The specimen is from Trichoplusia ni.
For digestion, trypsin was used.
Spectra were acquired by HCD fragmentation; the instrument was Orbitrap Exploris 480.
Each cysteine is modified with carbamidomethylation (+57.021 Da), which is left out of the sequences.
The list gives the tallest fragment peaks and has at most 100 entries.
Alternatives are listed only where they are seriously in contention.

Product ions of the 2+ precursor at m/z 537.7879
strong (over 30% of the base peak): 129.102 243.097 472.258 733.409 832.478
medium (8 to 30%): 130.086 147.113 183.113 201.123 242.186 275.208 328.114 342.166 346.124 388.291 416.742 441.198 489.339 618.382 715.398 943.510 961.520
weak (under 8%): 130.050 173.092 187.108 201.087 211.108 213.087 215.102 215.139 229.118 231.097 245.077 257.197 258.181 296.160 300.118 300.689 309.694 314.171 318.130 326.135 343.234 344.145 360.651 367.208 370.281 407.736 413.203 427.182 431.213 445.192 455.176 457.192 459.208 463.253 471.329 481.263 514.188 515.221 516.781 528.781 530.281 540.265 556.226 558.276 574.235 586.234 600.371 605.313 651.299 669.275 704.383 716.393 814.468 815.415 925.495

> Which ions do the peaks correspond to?
129.10 (y1-H2O), 130.09 (y1-NH3), 147.11 (y1), 201.12 (int(EV-CO)), 211.11 (int(EV-H2O)), 213.09 (int(ET-H2O)), 215.10 (a2), 215.14 (int(TL)), 229.12 (int(EV)), 231.10 (int(ET)), 242.19 (int(LK)), 243.10 (b2), 245.08 (int(DE)), 257.20 (y2-H2O), 258.18 (y2-NH3), 275.21 (y2), 300.69 (y5-H2O++), 309.69 (y5++), 314.17 (a3), 326.14 (int(EVD-H2O)), 328.11 (int(DET-H2O)), 342.17 (b3), 343.23 (int(TLK)), 344.15 (int(EVD)), 346.12 (int(DET)), 367.21 (y6++), 370.28 (y3-H2O), 388.29 (y3), 407.74 (y7-H2O++), 416.74 (y7++), 445.19 (int(VDET)), 457.19 (b4), 459.21 (int(DETL)), 471.33 (y4-H2O), 472.26 (y8-H2O++), 481.26 (y8++), 489.34 (y4), 528.78 (precursor-H2O++), 586.23 (b5), 600.37 (y5-H2O), 618.38 (y5), 669.28 (b6-H2O), 715.40 (y6-H2O), 733.41 (y6), 814.47 (y7-H2O), 832.48 (y7), 943.51 (y8-H2O), 961.52 (y8)

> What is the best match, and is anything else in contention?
{"(ac)-AEVDETLKK": "confident"}

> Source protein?
40S ribosomal protein S15 (LOC113503424, A0A7E5WKH2), residues 2 to 10.